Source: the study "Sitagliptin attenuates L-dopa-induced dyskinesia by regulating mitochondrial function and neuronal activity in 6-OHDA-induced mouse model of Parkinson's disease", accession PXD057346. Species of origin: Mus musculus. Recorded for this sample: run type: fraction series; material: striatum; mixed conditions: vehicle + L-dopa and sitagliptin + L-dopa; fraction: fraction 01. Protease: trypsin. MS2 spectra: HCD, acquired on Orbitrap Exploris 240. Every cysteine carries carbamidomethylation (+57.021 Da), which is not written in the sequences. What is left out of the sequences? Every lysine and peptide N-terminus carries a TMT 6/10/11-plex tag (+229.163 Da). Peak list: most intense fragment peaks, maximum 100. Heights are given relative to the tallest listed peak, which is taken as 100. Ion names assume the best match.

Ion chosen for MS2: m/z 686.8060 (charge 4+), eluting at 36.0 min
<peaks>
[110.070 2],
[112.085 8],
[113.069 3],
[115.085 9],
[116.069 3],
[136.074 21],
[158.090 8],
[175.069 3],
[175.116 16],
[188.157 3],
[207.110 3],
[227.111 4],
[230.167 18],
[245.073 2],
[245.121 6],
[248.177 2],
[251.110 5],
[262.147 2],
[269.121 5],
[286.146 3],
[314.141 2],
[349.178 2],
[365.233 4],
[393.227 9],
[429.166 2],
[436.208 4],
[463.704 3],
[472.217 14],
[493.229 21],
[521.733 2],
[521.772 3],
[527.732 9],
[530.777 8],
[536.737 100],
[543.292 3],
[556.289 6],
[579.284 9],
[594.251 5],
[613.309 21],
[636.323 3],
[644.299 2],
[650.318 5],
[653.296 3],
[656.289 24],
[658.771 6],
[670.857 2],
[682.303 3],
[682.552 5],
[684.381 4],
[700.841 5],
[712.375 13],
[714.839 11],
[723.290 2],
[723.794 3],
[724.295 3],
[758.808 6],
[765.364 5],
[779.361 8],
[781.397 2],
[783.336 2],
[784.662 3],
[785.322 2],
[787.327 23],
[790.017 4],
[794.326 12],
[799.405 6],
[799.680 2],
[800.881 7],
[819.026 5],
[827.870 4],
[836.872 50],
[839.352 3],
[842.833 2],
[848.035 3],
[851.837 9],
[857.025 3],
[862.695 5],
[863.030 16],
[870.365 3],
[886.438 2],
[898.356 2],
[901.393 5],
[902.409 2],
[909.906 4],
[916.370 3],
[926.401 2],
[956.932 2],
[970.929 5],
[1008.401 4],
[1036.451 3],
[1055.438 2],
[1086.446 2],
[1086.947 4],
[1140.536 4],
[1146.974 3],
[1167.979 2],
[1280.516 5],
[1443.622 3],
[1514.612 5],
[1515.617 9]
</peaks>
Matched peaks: 175.116 y1+, 262.147 y2+, 349.178 y3+, 436.208 y4+, 493.229 y5+, 656.289 y6+, 787.327 y7+, 472.217 y8++, 536.737 y9++, 594.251 y10++, 658.771 y11++, 723.290 y12++, 758.808 y13++, 794.326 y14++, 851.837 y15++, 784.662 y21+++, 393.227 b1+, 556.289 b2+, 613.309 b3+, 712.375 b4+, 799.405 b5+, 886.438 b6+, 521.772 b7++, 579.284 b8++, 650.318 b10++, 714.839 b11++, 779.361 b12++, 836.872 b13++, 901.393 b14++, 653.296 b15+++, 158.090 y1-NH3+, 245.121 y2-NH3+, 926.401 y8-NH3+, 463.704 y8-NH3++, 1055.438 y9-NH3+, 527.732 y9-H2O++, 785.322 y14-H2O++, 842.833 y15-H2O++, 1008.401 y18-NH3++, 1086.446 y20-NH3++, 1167.979 y21-NH3++, 781.397 b5-H2O+, 1140.536 b8-NH3+, 827.870 b13-H2O++, 970.929 b15-NH3++, 1036.451 b16-NH3++, 365.233 a1+, 684.381 a4+, 682.303 parent-H2O++++, 682.552 parent-NH3++++, 175.069 internal SS, 245.073 internal ED, 286.146 internal ER, 112.085 imm. R-NH3, 136.074 imm. Y, 230.167 whole tag, 723.794 y12++ isotope, 724.295 y12++ 2nd isotope, 1086.947 y20-NH3++ isotope
Best match: YYGVSSRDAAEEDERMYGSSSR - 99%
Elemental formula: C111[13C]4H175N32[15N]O43S
Theoretical neutral mass: 2743.2347 Da
Error: -14.5 ppm
Bonds covered: 21 of 21
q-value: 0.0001
Protein match: Protein bassoon (Bsn, O88737)
Residues: 3431-3452
Species: Mus musculus
Precursor neutral mass: 2743.195 Da
Order not shown by the fragments: none